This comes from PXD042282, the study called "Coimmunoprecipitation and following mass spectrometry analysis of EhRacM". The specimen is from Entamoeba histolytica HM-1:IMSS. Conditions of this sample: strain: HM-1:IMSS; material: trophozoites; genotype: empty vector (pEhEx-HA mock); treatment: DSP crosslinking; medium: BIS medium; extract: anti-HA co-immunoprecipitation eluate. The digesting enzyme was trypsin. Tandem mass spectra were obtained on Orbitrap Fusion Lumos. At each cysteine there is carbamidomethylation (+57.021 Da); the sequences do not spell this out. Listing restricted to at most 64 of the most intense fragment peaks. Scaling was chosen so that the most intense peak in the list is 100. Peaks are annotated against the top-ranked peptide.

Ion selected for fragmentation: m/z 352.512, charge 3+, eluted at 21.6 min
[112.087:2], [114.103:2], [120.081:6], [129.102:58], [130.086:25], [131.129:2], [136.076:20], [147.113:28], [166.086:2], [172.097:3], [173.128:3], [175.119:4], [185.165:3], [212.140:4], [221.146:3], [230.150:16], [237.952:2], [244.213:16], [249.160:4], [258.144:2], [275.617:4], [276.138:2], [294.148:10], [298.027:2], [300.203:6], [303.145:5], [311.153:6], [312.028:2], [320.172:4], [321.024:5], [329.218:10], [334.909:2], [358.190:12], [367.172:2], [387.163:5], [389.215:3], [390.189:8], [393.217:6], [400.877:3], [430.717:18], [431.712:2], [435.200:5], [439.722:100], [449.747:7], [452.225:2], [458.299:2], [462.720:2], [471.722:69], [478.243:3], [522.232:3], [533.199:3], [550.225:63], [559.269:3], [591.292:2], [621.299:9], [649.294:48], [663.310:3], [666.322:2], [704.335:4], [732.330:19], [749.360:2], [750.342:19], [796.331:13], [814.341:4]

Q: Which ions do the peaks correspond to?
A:
147.11	y(1) +K
294.15	y(2) +M(+15.99)
393.22	y(3) +V
390.19	y(6)++ +RDD
471.72	y(7)++ +Y
663.31	b(5)
129.10	y(1)-H2O
130.09	y(1)-NH3
230.15	y(2)-CH4SO
276.14	y(2)-H2O
329.22	y(3)-CH4SO
559.27	y(5)-CH4SO
358.19	y(6)-CH4SO++
439.72	y(7)-CH4SO++
462.72	y(7)-H2O++
249.16	a(2)
387.16	int(RDD)
435.20	int(YRD)
550.23	int(YRDD)
112.09	Imm-R-NH3
136.08	Imm-Y

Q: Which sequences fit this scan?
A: IYRDDVM(+15.99)K
How sure: near certain
Close rivals: none found

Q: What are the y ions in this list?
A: y1, y2, y3, y6 and y7.

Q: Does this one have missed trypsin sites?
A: The chain stayed uncut after R3, which makes 1.